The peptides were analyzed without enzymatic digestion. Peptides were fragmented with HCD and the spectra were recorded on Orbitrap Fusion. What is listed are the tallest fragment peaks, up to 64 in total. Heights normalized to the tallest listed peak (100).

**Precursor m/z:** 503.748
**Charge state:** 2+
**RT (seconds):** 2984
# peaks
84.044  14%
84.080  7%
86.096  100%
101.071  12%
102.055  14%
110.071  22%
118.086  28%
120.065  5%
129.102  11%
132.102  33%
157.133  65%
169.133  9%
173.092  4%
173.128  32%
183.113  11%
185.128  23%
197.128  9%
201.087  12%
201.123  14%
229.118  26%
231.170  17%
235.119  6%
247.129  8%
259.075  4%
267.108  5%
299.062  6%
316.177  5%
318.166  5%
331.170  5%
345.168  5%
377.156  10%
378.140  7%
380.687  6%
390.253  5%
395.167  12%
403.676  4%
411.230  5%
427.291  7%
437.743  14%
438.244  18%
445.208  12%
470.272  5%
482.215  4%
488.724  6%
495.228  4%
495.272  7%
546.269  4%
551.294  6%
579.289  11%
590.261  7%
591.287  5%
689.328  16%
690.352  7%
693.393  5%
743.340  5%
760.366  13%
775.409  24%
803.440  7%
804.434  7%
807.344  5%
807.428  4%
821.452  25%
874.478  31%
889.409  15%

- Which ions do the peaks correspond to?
  118.086: y1 +V
247.129: y2 +E
318.166: y3 +A
201.123: b2 +SI
590.261: b5 +QM(ox)N
689.328: b6 +V
760.366: b7 +A
889.409: b8 +E
229.118: y2-18
183.113: b2-18
743.340: b7-17
173.128: a2
84.044: E-18 immonium
86.096: L/I immonium
101.071: Q immonium
102.055: E immonium

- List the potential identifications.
  SIQM(ox)NVAEV, 0.99
Another precursor seems to contribute: AIQEHPVVL, 2+, precursor 503.29. Ions: y1 132.102, b2 185.128, y2 231.170, y4 427.291, b5 579.289, y6 693.393, b7 775.409, y7 821.452, b8 874.478